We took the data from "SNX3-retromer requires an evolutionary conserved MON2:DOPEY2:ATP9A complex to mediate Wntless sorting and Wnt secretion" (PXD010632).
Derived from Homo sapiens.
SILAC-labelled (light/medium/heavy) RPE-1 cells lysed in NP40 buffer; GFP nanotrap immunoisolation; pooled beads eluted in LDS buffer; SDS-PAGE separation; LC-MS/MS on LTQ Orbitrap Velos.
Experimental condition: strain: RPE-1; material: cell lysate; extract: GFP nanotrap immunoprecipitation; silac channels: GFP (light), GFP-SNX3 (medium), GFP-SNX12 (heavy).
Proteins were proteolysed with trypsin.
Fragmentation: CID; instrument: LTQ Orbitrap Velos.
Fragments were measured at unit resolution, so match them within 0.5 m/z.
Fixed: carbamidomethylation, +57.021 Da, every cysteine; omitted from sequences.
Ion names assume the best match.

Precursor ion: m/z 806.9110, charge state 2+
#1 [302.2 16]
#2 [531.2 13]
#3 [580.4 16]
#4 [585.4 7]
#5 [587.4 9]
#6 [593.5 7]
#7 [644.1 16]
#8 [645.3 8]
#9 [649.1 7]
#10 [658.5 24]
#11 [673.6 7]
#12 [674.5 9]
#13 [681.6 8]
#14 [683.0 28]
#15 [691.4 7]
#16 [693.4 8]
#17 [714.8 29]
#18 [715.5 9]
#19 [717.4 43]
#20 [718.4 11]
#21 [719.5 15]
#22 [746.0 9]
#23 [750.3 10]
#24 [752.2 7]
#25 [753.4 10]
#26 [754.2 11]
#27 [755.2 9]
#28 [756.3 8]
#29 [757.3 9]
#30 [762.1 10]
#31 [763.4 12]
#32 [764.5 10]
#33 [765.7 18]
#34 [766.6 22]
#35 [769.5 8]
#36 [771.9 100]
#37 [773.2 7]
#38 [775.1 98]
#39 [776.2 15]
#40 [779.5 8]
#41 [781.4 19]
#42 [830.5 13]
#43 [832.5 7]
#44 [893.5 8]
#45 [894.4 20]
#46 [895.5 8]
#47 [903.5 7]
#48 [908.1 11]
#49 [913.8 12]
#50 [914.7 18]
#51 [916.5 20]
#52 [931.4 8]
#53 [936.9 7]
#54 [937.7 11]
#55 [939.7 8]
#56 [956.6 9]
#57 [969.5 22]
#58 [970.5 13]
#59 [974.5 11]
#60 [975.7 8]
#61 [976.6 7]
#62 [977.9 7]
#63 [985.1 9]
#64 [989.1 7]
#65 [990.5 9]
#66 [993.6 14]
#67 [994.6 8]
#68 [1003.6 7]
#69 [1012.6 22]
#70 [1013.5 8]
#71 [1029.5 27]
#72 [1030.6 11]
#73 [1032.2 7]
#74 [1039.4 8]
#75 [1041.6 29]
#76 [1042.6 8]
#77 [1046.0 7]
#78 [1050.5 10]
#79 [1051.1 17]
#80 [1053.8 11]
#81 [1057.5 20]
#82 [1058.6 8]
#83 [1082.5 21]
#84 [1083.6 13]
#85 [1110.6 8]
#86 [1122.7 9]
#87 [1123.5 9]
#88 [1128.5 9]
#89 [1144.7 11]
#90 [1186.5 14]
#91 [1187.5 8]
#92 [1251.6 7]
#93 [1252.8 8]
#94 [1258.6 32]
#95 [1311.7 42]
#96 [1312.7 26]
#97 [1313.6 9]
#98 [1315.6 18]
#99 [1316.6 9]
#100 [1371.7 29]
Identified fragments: 302.2 is y2 +M(ox)K(+8) | 531.2 is y4 +ND | 781.4 is y6 +HL | 894.4 is y7 +L | 1057.5 is y8 +Y | 1186.5 is y9 +E | 1315.6 is y10 +E | 658.5 is y10^2+ | 714.8 is y11^2+ +I | 719.5 is b6 | 832.5 is b7 +L | 969.5 is b8 +H | 1082.5 is b9 +L | 1311.7 is b11 +ND | 691.4 is a6 | 895.5 is y7 iso1 | 970.5 is b8 iso1 | 1058.6 is y8 iso1 | 1083.6 is b9 iso1 | 1187.5 is y9 iso1 | 1312.7 is b11 iso1 | 1316.6 is y10 iso1
Possible sequences:
1) AIIEEYLHLNDM(ox)K(+8), probability 99%
Formula: C65[13C]6H113N15[15N]2O23S
Theoretical neutral mass: 1611.8058 Da
Matched intensity: 25%
From protein: Eukaryotic translation initiation factor 4 gamma 1 (EIF4G1, Q04637)
Order taken from the database: A1-I2, N10-D11, M12-K13